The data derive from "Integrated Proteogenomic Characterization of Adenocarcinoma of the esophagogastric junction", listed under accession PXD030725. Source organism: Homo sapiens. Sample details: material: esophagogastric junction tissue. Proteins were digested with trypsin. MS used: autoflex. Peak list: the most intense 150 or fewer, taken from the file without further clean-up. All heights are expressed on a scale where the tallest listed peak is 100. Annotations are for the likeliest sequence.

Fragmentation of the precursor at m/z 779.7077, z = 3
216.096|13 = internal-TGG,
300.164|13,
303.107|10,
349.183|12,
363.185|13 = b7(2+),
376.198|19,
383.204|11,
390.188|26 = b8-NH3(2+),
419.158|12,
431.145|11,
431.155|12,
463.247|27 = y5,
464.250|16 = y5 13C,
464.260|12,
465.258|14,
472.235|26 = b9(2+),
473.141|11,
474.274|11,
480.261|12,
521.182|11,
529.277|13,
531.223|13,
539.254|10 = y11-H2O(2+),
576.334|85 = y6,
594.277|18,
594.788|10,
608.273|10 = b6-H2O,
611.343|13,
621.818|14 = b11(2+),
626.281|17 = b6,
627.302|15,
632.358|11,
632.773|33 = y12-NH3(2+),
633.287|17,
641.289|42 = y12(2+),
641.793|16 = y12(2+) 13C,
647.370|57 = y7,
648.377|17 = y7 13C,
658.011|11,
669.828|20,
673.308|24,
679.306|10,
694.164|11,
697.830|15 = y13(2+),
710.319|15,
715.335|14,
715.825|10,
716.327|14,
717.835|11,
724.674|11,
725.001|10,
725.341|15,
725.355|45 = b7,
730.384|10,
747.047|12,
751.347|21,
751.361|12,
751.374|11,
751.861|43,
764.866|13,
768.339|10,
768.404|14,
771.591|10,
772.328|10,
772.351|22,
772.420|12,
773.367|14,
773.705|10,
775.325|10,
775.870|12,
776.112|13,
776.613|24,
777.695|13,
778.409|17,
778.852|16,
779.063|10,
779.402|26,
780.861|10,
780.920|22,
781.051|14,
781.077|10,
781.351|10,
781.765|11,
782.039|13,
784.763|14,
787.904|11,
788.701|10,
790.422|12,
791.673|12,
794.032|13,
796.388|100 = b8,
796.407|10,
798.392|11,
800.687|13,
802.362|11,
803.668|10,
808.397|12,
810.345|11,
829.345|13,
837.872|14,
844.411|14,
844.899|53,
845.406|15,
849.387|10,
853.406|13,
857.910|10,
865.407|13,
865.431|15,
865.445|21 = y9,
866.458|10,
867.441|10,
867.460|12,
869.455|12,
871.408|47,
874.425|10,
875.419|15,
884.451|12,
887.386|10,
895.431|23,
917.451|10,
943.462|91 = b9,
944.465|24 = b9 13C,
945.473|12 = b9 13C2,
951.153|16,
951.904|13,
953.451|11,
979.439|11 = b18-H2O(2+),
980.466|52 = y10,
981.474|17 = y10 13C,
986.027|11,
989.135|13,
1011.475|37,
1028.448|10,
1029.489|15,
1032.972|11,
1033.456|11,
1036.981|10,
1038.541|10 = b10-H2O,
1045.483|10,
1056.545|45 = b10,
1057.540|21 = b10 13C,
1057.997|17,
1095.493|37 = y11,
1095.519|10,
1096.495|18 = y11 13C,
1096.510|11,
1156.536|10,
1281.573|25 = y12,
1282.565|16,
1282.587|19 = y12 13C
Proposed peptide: SSHVTNVAFLWDDSMALTTGGK (very strong, 99%)
Formula: C102H157N27O34S
Intensity explained: 38%
Backbone bonds with an ion: 11 of 21
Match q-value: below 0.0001
Precursor neutral mass: 2336.101 Da
Peptide ends: one end was not made by the enzyme
Stretches of unproven order: S1-N6, S14-M15, T18-K22